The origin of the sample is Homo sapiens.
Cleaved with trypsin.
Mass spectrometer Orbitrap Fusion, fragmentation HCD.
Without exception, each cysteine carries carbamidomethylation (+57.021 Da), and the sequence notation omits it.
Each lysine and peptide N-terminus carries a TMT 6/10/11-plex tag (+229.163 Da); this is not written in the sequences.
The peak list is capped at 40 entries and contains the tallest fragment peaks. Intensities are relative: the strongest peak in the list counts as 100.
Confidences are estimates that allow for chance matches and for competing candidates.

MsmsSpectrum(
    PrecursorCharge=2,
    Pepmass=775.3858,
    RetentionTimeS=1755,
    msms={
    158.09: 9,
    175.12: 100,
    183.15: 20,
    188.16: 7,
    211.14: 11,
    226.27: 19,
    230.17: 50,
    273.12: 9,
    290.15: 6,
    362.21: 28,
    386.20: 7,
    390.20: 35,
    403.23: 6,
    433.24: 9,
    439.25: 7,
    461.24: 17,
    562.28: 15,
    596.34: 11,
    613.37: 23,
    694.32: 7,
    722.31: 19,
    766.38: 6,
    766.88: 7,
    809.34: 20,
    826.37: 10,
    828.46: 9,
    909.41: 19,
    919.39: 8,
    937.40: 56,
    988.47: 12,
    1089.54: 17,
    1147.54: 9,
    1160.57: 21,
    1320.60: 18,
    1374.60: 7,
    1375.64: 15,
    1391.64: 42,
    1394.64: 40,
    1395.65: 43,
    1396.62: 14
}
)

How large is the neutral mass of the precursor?
Computed: 1548.757 Da. Method: (m/z − 1.00728) × 2.

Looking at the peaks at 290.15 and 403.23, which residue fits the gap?
Spacing 113.08 -> leucine or isoleucine (L/I), residue mass 113.08.

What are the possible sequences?
1) CATCSQPILDR - 0.99

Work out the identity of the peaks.
y1+ = 175.12, y2+ = 290.15, y3+ = 403.23, y5+ = 613.37, y7+ = 828.46, y8+ = 988.47, y9+ = 1089.54, y10+ = 1160.57, b1+ = 390.20, b2+ = 461.24, b3+ = 562.28, b4+ = 722.31, b5+ = 809.34, b6+ = 937.40, b8+ = 1147.54, b10+ = 1375.64, y1-NH3+ = 158.09, y2-NH3+ = 273.12, y3-NH3+ = 386.20, y5-NH3+ = 596.34, b6-H2O+ = 919.39, a1+ = 362.21, a2+ = 433.24, a4+ = 694.32, a6+ = 909.41, parent-H2O++ = 766.38, internal PI-CO = 183.15, internal PI = 211.14, internal PILD = 439.25, whole tag = 230.17, parent-H2O++ M+1 = 766.88

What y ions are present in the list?
y1, y2, y3, y5, y7, y8, y9 and y10.